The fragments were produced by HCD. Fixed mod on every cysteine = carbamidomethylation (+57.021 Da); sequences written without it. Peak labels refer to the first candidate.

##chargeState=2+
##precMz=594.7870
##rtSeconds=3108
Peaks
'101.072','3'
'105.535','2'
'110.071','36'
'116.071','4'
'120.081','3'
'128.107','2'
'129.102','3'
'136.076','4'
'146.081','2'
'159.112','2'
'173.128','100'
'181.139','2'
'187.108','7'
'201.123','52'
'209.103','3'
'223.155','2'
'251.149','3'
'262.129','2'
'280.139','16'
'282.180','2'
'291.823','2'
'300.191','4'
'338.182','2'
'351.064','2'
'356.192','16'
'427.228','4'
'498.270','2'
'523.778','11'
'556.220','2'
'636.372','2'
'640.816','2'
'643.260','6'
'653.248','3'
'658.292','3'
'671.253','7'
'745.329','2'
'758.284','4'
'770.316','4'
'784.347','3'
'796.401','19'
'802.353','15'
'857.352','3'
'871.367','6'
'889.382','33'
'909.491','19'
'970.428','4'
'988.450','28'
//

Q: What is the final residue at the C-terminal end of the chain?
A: Leucine or isoleucine [L/I].

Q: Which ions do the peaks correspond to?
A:
y3 +HSL: 356.19
y4 +A: 427.23
y5 +A: 498.27
y6 +C: 658.29
y7 +S: 745.33
y8 +G: 802.35
y9 +S: 889.38
y10 +V: 988.45
b2 +TV: 201.12
b3 +V: 300.19
b10: 970.43
y3-H2O: 338.18
y8-H2O: 784.35
y9-H2O: 871.37
b3-H2O: 282.18
a2: 173.13
int. VS-CO: 159.11
int. VS: 187.11
int. AH: 209.10
int. AAH: 280.14
imm(H): 110.07

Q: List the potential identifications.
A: TVVSGSCAAHSL
Estimated confidence: confident